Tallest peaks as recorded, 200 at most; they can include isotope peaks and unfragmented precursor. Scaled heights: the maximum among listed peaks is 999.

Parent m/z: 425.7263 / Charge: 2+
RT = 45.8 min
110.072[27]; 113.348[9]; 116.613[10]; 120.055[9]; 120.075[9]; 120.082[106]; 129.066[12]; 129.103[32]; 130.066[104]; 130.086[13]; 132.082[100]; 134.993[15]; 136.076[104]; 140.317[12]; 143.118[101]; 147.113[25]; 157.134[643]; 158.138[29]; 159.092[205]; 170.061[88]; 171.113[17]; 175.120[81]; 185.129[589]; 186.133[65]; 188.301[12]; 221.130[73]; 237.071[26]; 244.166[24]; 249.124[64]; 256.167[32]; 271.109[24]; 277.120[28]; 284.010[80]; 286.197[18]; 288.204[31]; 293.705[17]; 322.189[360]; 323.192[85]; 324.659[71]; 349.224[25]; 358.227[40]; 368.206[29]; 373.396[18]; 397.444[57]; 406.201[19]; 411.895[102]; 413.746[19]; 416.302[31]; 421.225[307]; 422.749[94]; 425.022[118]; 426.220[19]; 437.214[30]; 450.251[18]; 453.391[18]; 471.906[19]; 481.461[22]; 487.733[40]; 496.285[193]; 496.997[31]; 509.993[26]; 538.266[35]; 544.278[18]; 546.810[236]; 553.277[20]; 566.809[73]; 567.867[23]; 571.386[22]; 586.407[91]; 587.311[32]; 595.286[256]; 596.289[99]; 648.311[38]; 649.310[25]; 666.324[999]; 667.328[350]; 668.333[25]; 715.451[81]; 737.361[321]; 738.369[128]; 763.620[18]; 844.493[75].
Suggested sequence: LAAGTDFR
Conf.: confident, 99%
Molecular formula: C37H59N11O12
Monoisotopic mass: 849.4345 Da
Explained intensity: 58%
Bonds covered: 7 of 7
Protein: Pre-mRNA-processing factor 39 (PRPF39, Q86UA1)
Location: 197-204
Species: Homo sapiens
Observed mass: 849.438 Da
Labelled peaks:
120.082 immonium F
129.066 internal AG
157.134 a2
158.138 a2 M+1
175.120 y1
185.129 b2
186.133 b2 M+1
256.167 b3
322.189 y2
323.192 y2 M+1
324.659 y6-H2O++
437.214 y3
538.266 y4
595.286 y5
596.289 y5 M+1
648.311 y6-H2O
649.310 y6-H2O M+1
666.324 y6
667.328 y6 M+1
668.333 y6 M+2
737.361 y7
738.369 y7 M+1

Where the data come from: Sample source (organism): Homo sapiens. Note that fragmentation was by HCD.